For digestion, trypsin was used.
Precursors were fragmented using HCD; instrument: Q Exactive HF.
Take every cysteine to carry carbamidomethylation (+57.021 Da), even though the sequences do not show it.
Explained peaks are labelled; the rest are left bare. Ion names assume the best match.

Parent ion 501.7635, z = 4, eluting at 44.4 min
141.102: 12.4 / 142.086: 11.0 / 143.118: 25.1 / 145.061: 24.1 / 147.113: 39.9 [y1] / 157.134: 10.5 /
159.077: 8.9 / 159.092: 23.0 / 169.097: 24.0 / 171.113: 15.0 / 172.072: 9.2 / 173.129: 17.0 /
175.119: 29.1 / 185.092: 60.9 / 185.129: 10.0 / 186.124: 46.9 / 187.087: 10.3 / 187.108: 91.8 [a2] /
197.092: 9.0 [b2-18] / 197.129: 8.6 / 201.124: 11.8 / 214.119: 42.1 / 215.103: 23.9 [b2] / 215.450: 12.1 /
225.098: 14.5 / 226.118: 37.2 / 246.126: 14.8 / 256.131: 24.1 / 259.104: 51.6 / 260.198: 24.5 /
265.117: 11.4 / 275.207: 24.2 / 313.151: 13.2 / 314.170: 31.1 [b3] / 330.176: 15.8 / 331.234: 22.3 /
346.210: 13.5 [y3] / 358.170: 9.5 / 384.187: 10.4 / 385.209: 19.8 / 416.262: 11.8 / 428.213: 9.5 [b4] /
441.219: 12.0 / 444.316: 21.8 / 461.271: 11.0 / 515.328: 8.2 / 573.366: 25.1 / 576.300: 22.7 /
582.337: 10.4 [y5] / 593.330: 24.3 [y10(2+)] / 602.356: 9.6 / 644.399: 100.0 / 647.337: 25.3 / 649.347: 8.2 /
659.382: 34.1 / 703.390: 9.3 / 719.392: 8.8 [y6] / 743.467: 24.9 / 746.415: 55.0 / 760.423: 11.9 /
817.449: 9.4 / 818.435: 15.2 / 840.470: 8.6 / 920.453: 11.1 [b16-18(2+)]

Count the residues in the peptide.
It has 17 residues.

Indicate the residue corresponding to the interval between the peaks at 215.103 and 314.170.
The gap amounts to 99.067; the matching residue is valine (V) at residue mass 99.068.

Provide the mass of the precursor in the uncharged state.
The m/z less the proton mass (1.00728), all multiplied by 4, is 2003.025 Da.

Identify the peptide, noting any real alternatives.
{"DVVNVYEPQLQHHVAQK": 0.99}
Probable second peptide in the scan: SGNVAELALK (2+), giving b2 145.061, b3 259.104, y2 260.198, y3 331.234, b4 358.170, y4 444.316, y5 573.366, y6 644.399, y7 743.467